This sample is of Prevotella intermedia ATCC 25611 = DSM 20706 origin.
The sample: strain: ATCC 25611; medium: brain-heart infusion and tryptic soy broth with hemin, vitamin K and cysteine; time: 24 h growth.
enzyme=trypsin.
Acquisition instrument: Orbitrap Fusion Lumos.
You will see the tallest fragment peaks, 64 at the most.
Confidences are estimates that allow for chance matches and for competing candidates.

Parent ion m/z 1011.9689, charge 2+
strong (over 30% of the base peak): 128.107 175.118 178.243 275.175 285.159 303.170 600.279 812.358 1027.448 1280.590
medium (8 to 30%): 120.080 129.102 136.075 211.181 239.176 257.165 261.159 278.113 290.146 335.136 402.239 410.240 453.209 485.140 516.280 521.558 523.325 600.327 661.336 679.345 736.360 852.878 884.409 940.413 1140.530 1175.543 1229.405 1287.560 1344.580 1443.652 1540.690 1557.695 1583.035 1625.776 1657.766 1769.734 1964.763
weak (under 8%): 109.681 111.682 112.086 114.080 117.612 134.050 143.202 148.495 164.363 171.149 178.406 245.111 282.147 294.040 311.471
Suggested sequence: [+42.0106]-LFVNYGM[+15.9949]LSQPDFYDR (prob. 0.85); else something else (prob. 0.15)
Explained intensity: 71%; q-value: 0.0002; Neutral mass: 2021.923 Da
Identified fragments: 112.086 -> immonium R-NH3, 120.080 -> immonium F, 128.107 -> a1+, 136.075 -> immonium Y, 175.118 -> y1+, 275.175 -> a2+, 278.113 -> NY internal, 285.159 -> b2-H2O+, 290.146 -> y2+, 303.170 -> b2+, 335.136 -> NYG internal, 402.239 -> b3+, 453.209 -> y3+, 516.280 -> b4+, 600.279 -> y4+, 661.336 -> b5-H2O+, 679.345 -> b5+, 736.360 -> b6+, 812.358 -> y6+, 940.413 -> y7+, 1027.448 -> y8+, 1140.530 -> y9+, 1280.590 -> y11-CH4SO+, 1287.560 -> y10+, 1344.580 -> y11+, 1443.652 -> y12-CH4SO+, 1557.695 -> y13-CH4SO+